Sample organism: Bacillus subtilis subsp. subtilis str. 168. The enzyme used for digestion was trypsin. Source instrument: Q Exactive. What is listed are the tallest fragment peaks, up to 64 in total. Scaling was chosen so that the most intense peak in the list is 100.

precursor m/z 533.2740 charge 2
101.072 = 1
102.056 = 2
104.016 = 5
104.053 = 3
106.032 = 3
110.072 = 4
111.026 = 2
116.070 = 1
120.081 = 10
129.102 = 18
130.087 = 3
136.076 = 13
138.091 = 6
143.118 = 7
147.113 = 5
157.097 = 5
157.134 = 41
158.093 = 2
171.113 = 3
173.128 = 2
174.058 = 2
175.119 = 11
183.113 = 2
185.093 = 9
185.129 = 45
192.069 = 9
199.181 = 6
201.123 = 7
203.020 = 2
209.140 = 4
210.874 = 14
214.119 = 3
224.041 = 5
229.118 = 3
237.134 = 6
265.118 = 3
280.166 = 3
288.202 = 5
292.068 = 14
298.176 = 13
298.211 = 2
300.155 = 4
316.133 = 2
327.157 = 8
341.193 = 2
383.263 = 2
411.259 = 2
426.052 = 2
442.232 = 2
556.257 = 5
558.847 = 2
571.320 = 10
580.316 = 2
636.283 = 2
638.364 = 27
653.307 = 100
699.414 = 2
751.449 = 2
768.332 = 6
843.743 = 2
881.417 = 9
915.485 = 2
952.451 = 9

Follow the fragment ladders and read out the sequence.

The precursor m/z of 533.2740 at charge 2+ translates to a neutral mass of 1064.533 Da.

The y series is read from the C-terminus and starts from water plus a proton (19.018):
y1 175.119: +156.101 = R
y? 556.257: +381.138 = unidentified residues
y? 653.307: +97.050 = P
y? 768.332: +115.025 = D
y? 881.417: +113.085 = L/I
y? 952.451: +71.034 = A
End of the y ladder to MH+: 113.09 = L/I

b ions in order from the N-terminus, measured from a proton (1.007):
b2 185.129: +184.122 = a gap that may be A + L/I (this step gives no order)
b3 298.211: +113.082 = L/I

Putting the steps together: LALDP<gap 381.138>R. This is not a full sequence. Leu and Ile weigh the same, so both are written L.

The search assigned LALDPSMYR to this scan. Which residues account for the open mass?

The gap of 381.138 is SMY, calculated 381.136.
The peptide's calculated mass is 1064.532 Da.

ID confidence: 99%
Assigned peaks: imm. M at 104.05, imm. Y at 136.08, internal PS-CO at 157.10, a2 at 157.13, y1-NH3 at 158.09, y1 at 175.12, internal PS at 185.09, b2 at 185.13, internal LD-CO at 201.12, internal LD at 229.12, b3 at 298.21, internal ALD at 300.16, internal PSM at 316.13, y5 2+ at 327.16, y4 at 556.26, y5-NH3 at 636.28, y5 at 653.31, y6 at 768.33, y7 at 881.42, y8 at 952.45